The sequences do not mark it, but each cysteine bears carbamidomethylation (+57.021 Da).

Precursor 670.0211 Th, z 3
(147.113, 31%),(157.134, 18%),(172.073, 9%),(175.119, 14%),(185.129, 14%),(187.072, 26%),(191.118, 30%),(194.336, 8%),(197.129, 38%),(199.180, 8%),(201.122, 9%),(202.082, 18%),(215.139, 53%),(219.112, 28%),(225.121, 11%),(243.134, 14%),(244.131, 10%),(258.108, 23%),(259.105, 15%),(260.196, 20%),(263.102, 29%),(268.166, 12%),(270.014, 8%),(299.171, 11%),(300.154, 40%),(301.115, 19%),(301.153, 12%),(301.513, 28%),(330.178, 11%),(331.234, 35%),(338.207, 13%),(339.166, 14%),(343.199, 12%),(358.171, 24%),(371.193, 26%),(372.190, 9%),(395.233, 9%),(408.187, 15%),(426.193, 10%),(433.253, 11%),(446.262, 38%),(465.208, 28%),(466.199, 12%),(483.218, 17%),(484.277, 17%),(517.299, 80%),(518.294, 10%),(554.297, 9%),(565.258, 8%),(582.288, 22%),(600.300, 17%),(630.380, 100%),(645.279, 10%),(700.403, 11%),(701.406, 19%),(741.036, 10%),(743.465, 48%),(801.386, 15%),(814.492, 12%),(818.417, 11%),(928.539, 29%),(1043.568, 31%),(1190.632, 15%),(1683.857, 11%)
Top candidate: EINSGVFAFDGQLLADALK
Assignment confidence: 99%
Molecular formula: C91H142N22O29; Share of listed intensity explained: 72%; Bonds covered: 12 of 18; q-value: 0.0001
Peaks accounted for:
(147.113, 31%) (y(1)+),(157.134, 18%) (LA-CO internal),(172.073, 9%) (?),(175.119, 14%) (?),(185.129, 14%) (LA internal),(187.072, 26%) (AD internal),(191.118, 30%) (FA-CO internal),(194.336, 8%) (?),(197.129, 38%) (?),(199.180, 8%) (?),(201.122, 9%) (?),(202.082, 18%) (NS internal),(215.139, 53%) (a(2)+),(219.112, 28%) (FA internal),(225.121, 11%) (b(2)-H2O+),(243.134, 14%) (b(2)+),(244.131, 10%) (SGV internal),(258.108, 23%) (ADA internal),(259.105, 15%) (NSG internal),(260.196, 20%) (y(2)+),(263.102, 29%) (FD internal),(268.166, 12%) (?),(270.014, 8%) (?),(299.171, 11%) (GQL internal),(300.154, 40%) (LAD internal),(301.115, 19%) (DGQ internal),(301.153, 12%) (?),(301.513, 28%) (?),(330.178, 11%) (?),(331.234, 35%) (y(3)+),(338.207, 13%) (?),(339.166, 14%) (b(3)-H2O+),(343.199, 12%) (?),(358.171, 24%) (NSGV internal),(371.193, 26%) (LADA internal),(372.190, 9%) (INSG internal),(395.233, 9%) (?),(408.187, 15%) (?),(426.193, 10%) (b(4)-H2O+),(433.253, 11%) (?),(446.262, 38%) (y(4)+),(465.208, 28%) (?),(466.199, 12%) (?),(483.218, 17%) (b(5)-H2O+),(484.277, 17%) (?),(517.299, 80%) (y(5)+),(518.294, 10%) (?),(554.297, 9%) (?),(565.258, 8%) (?),(582.288, 22%) (b(6)-H2O+),(600.300, 17%) (b(6)+),(630.380, 100%) (y(6)+),(645.279, 10%) (?),(700.403, 11%) (?),(701.406, 19%) (?),(741.036, 10%) (?),(743.465, 48%) (y(7)+),(801.386, 15%) (b(8)-NH3+),(814.492, 12%) (?),(818.417, 11%) (b(8)+),(928.539, 29%) (y(9)+),(1043.568, 31%) (y(10)+),(1190.632, 15%) (y(11)+),(1683.857, 11%) (?)

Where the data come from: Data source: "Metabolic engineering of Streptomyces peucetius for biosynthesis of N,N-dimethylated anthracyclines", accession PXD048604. The sample was obtained from Streptomyces peucetius subsp. caesius. Enzyme used for proteolysis: trypsin. The instrument was Q Exactive HF, and the fragmentation method was HCD.